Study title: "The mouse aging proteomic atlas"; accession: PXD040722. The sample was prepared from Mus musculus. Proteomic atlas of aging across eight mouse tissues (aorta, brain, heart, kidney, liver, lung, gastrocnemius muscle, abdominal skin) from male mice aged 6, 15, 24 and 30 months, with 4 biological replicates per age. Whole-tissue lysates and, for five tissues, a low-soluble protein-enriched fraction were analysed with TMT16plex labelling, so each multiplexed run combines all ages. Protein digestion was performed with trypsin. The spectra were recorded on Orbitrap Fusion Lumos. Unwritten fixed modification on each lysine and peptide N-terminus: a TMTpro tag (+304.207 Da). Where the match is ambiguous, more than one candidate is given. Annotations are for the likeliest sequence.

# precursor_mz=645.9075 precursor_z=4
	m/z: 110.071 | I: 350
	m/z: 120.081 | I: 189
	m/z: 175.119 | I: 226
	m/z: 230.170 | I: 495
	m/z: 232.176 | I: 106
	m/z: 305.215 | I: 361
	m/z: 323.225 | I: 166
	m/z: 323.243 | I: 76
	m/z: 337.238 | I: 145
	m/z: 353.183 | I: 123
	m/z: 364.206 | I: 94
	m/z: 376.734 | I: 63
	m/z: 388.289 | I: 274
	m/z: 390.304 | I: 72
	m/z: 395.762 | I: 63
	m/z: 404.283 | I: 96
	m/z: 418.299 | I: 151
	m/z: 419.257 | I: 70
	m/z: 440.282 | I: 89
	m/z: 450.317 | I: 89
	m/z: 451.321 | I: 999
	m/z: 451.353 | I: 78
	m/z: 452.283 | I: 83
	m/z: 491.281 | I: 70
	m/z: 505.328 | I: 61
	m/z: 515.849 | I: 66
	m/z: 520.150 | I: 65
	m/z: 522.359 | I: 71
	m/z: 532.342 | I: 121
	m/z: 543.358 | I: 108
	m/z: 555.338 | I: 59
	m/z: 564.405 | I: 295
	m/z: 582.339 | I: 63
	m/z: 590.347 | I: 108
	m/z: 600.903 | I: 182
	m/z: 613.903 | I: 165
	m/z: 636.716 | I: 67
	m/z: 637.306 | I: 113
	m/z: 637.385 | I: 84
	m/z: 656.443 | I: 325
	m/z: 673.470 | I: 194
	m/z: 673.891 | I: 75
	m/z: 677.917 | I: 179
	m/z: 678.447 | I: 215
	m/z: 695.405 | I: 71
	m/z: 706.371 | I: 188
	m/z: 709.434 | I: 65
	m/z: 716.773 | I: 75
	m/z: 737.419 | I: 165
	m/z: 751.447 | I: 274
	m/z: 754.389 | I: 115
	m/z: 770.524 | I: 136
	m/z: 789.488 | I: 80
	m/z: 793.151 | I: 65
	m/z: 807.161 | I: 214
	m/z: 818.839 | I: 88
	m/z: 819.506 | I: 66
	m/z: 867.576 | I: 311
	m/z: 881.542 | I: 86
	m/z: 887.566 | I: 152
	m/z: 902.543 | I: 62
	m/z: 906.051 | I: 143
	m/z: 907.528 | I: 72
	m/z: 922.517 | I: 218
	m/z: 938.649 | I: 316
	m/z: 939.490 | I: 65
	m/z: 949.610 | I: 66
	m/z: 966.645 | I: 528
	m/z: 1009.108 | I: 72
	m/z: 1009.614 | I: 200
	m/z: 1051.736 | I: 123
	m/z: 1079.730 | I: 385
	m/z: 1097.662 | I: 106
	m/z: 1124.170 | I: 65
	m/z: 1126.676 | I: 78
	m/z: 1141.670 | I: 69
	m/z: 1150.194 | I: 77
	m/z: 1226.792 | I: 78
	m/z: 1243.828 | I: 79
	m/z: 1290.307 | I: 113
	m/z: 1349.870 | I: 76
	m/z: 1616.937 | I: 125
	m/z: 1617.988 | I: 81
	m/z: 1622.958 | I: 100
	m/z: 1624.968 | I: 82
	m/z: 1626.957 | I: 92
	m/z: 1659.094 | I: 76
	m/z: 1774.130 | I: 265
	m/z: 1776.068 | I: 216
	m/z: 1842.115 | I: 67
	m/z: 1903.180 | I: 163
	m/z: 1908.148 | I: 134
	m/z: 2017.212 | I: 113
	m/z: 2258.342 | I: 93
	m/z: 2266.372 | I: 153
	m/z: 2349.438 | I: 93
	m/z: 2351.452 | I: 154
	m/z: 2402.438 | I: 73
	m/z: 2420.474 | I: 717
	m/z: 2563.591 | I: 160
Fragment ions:
| m/z | ion |
|---|---|
| 451.321 | y1 |
| 564.405 | y2 |
| 678.447 | y3 |
| 922.517 | y5 |
| 677.917 | y6^2 |
| 452.283 | y6^3 |
| 751.447 | y7^2 |
| 906.051 | y10^2 |
| 1908.148 | y11 |
| 636.716 | y11^3 |
| 673.470 | b3 |
| 337.238 | b3^2 |
| 770.524 | b4 |
| 867.576 | b5 |
| 966.645 | b6 |
| 1079.730 | b7 |
| 1226.792 | b8 |
| 613.903 | b8^2 |
| 1659.094 | b9 |
| 1774.130 | b10 |
| 887.566 | b10^2 |
| 1903.180 | b11 |
| 2017.212 | b12 |
| 1009.108 | b12^2 |
| 789.488 | y4-18 |
| 543.358 | b2-17 |
| 656.443 | b3-17 |
| 949.610 | b6-17 |
| 938.649 | a6 |
| 1051.736 | a7 |
| 695.405 | internal FKD |
| 120.081 | Imm-F |
| 305.215 | tag ion |
Possible sequences: {"RVLPPVIFKDENLK": 0.99}
Modified residues: only the fixed ones
Chemical formula: C102[13C]21H205N23[15N]6O29
Calculated monoisotopic mass: 2579.5985 Da
Mass error: +0.9 ppm
Matched intensity: 46%
Bond coverage: 11 of 13
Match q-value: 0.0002
Protein: Small ribosomal subunit protein mS22 (Mrps22, Q9CXW2)
Location: 202-215